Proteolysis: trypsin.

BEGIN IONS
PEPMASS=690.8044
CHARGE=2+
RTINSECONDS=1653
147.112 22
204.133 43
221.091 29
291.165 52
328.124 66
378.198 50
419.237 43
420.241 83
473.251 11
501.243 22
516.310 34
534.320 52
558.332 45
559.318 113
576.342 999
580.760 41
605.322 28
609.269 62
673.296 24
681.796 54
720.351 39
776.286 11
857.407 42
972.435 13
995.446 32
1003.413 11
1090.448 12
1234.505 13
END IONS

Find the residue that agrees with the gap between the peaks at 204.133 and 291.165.
Subtraction gives 87.032, which matches the residue mass of serine (S) (87.032).

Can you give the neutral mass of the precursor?
Evaluating 2 × (m/z − 1.00728) gives 1379.594 Da.

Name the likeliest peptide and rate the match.
YGSTDHDNLSSGK
Confidence in the match: near certain, 99%

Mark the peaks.
| m/z | ion |
|---|---|
| 147.112 | y1 |
| 204.133 | y2 |
| 291.165 | y3 |
| 378.198 | y4 |
| 605.322 | y6 |
| 720.351 | y7 |
| 857.407 | y8 |
| 972.435 | y9 |
| 580.760 | y11(2+) |
| 609.269 | y12(2+) |
| 221.091 | b2 |
| 776.286 | b7 |
| 1003.413 | b9 |
| 1090.448 | b10 |
| 1234.505 | b12 |
| 681.796 | precursor-18(2+) |

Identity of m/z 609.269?
You are looking at y12(2+) at m/z 609.269, which corresponds to the last 12 residues (GSTDHDNLSSGK), charge 2+.

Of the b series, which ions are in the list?
b2, b7, b9, b10 and b12.

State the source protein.
Clathrin interactor EPSIN 1 (EPSIN1, Q8VY07), residues 232 to 244 (other genes whose proteins hold it: 3).

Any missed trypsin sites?
Count: 0.